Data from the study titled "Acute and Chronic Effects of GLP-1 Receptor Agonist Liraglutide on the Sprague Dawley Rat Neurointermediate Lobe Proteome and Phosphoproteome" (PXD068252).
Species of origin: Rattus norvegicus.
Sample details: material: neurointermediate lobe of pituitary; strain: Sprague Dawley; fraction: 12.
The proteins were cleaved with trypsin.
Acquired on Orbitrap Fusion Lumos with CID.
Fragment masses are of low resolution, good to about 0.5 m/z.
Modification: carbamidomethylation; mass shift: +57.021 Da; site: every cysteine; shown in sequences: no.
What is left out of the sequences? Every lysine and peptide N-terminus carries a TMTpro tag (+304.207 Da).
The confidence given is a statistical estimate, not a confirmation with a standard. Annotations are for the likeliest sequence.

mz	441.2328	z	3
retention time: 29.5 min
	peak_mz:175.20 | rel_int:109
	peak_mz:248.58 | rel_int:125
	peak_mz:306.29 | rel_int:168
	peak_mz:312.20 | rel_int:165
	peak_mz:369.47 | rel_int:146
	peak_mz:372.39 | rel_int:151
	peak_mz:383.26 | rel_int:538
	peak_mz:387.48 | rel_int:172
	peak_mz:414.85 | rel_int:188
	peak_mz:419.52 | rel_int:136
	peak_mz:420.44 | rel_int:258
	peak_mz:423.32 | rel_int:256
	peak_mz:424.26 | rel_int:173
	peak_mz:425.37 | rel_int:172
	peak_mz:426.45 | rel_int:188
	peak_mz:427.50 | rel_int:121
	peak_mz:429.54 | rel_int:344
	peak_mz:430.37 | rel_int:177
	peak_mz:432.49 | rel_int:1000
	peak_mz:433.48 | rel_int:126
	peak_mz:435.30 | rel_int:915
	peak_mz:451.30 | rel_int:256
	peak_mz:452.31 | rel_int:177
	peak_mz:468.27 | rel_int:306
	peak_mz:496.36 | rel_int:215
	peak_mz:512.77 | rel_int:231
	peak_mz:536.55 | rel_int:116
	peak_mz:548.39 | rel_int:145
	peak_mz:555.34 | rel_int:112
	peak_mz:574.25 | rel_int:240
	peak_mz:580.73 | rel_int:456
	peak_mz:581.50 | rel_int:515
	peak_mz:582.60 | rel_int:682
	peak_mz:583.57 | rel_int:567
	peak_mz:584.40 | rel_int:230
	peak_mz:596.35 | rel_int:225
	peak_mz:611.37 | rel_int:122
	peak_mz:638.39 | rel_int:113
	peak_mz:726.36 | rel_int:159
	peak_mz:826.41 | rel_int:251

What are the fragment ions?
y_1 175.20
y_2 312.20
y_3 383.26
y_4 496.36
y_4++ 248.58
y_5 611.37
y_5++ 306.29
y_6 726.36
b_1 468.27
b_2 596.35
b_4 826.41
b_7++ 574.25
precursor-H2O+++ 435.30

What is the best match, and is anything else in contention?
{"YQDDLAHR": "very high"}

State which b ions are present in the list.
b1, b2, b4 and b7.

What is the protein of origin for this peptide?
RanBP-type and C3HC4-type zinc finger-containing protein 1 (Rbck1, Q62921), residues 412 to 419.

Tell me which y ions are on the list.
y1, y2, y3, y4, y5 and y6.

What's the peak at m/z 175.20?
Peak at m/z 175.20, assigned y_1: the last residue (R), charge 1+.